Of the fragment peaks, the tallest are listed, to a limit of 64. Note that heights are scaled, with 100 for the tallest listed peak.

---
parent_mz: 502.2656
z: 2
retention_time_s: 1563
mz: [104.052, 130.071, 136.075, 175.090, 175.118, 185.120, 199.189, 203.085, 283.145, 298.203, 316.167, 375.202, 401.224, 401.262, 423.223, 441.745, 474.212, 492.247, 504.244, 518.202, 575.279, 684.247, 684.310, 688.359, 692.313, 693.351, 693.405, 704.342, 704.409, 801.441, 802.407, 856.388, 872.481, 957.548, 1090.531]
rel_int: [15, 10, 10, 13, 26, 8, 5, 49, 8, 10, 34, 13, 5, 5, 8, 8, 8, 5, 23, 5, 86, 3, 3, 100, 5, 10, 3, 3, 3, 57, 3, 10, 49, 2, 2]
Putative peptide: MALLAEAER
Confidence: 99%
Formula: C42H74N12O14S
Calculated monoisotopic mass: 1002.5168 Da
Mass error: -0.2 ppm
Intensity explained: 78%
Cleavages seen: 7 of 8
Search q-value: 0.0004
Organism: Cicer arietinum
Neutral mass: 1002.517 Da
Order taken from the database: A7-E8
Explained peaks: 688.359 -> y(6) | 575.279 -> y(5) | 801.441 -> y(7) | 203.085 -> b(2) | 872.481 -> y(8) | 316.167 -> b(3) | 175.118 -> y(1) | 504.244 -> y(4) | 104.052 -> Imm-M | 175.090 -> a(2) | 375.202 -> y(3) | 401.224 -> y(7)++

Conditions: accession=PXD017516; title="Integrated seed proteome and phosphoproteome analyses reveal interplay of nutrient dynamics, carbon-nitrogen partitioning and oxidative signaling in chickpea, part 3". The sample under study is from Cicer arietinum. The digestion used trypsin. The instrument was TripleTOF 6600.